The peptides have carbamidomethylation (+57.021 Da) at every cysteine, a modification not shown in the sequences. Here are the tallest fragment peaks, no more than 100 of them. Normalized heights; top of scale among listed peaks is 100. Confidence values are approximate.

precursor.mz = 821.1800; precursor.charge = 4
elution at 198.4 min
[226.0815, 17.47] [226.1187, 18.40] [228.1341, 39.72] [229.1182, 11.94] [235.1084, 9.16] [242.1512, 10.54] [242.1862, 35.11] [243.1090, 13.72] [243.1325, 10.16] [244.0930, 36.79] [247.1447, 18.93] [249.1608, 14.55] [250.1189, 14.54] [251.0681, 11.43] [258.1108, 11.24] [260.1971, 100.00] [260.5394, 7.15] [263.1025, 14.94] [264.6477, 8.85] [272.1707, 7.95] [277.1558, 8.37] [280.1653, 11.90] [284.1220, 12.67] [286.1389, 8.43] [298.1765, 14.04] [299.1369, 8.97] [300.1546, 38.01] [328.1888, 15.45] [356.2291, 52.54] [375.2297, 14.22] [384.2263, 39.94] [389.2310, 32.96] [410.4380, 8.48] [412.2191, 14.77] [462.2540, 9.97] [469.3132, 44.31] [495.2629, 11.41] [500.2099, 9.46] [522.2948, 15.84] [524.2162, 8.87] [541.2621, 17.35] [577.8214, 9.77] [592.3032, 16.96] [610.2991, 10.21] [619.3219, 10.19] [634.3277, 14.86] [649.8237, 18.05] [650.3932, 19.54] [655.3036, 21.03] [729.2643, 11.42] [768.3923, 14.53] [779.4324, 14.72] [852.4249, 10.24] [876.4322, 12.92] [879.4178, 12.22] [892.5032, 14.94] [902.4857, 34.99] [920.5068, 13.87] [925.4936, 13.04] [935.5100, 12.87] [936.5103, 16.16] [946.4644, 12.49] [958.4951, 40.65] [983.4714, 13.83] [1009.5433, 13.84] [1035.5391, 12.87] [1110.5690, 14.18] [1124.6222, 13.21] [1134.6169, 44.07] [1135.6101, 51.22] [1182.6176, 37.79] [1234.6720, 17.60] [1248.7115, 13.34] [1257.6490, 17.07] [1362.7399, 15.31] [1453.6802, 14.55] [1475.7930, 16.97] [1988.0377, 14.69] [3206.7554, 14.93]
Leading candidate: LKNIPTVNEN(deam)LENYYLEVNQLEKFDIK
Chance of being right: 0.50
Other candidates: LKNIPTVN(deam)ENLENYYLEVNQLEKFDIK (prob. 0.40); LKNIPTVNENLENYYLEVNQLEKFDIK isolated at M+1 (prob. 0.05)
Observed mass: 3280.691 Da
Labelled peaks for the leading candidate:
b2 242.1862
y2 260.1971
y7^3 298.1765
b3 356.2291
y3 375.2297
PTVN internal 412.2191
b4 469.3132
y4 522.2948
PTVNE internal 541.2621
y5 650.3932
y6 779.4324
y7 892.5032
y15^2 958.4951
y9 1134.6169
y11 1362.7399

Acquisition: Material from Homo sapiens was analysed. Conditions of this sample: material: colon mucosa biopsy (sigmoid); clinical group: ulcerative colitis (non-inflamed tissue); method: nanoLC C18, Q Exactive Plus, positive DDA, label-free. The digestion used trypsin. The method of fragmentation was HCD.